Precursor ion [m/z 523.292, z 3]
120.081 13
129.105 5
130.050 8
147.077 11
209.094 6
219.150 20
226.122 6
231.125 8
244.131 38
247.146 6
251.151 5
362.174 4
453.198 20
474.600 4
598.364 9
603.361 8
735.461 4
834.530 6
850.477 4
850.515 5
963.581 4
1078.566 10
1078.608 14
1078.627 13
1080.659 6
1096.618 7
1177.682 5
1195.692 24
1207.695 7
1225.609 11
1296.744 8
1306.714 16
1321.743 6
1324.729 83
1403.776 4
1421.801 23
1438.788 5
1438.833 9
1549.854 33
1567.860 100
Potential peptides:
1. VFDKLKHLVDEPQ 0.99
Modifications: none
Formula: C72H114N18O21
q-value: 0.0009
Stretches of unproven order: V1-F2, K6-V9
Peaks accounted for:
ion	m/z
y1	147.077
y2	244.131
y9	1078.608
y11	1321.743
b2	247.146
b3	362.174
b5	603.361
b9	1080.659
b10	1195.692
b10^2	598.364
b11	1324.729
b12	1421.801
y1-NH3	130.050
y2-H2O	226.122
b7-H2O	850.477
b8-H2O	963.581
b10-H2O	1177.682
b11-H2O	1306.714
b12-H2O	1403.776
a2	219.150
a11	1296.744
precursor	1567.860
int. HL	251.151
imm(F)	120.081

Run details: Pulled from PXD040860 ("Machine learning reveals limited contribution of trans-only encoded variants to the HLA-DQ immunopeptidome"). The sample was taken from Homo sapiens. Was there a digestion step? No, the peptides were measured without protease treatment. The peptides were measured on TripleTOF 5600.